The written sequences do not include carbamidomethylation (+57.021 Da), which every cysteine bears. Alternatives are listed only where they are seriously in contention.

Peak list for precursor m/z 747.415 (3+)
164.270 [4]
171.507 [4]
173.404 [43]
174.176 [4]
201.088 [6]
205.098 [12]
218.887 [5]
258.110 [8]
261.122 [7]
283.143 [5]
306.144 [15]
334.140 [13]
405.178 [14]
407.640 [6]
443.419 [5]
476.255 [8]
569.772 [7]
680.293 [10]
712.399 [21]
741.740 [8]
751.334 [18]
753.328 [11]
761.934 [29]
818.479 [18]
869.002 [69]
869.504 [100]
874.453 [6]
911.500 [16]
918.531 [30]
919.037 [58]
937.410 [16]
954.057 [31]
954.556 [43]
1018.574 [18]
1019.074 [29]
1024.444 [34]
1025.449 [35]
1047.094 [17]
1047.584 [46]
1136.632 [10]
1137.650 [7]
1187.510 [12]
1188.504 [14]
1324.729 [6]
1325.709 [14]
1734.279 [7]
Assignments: y8 (911.50), y10 +PK (1136.63), y12 +TS (1324.73), y13²⁺ +V (712.40), y14²⁺ +V (761.93), y15²⁺ +L (818.48), y16²⁺ +T (869.00), y17²⁺ +V (918.53), y18²⁺ +A (954.06), y19²⁺ +E (1018.57), y20²⁺ +G (1047.09), b2 +FG (205.10), b3 +E (334.14), b4 +A (405.18), a3 (306.14), precursor-NH3³⁺ (741.74), int. GEA (258.11), y16²⁺ M+1 (869.50), y17²⁺ M+1 (919.04), y18²⁺ M+1 (954.56), y19²⁺ M+1 (1019.07)
Proposed peptide: FGEAVTLVVTSPKPPDLNTVR (99%)
PTMs: none; Backbone bonds with an ion: 11 of 20; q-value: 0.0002; From protein: Short-chain-fatty-acid--CoA ligase (fadK1, A0A0D8FRB2); Order not fixed by the main ion series: T10-S11, P12-K13, P14-R21

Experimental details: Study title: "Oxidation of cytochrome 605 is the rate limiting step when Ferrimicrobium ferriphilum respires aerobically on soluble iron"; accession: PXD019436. The sample derives from Ferrimicrobium acidiphilum DSM 19497. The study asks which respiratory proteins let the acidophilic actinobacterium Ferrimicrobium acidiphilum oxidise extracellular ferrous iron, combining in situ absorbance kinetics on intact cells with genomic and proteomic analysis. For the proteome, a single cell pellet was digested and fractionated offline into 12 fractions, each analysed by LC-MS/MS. The sample: strain: DSM 19497; material: cells. Protein cleavage by trypsin. For these measurements the instrument was Orbitrap Fusion and fragmentation was done by HCD.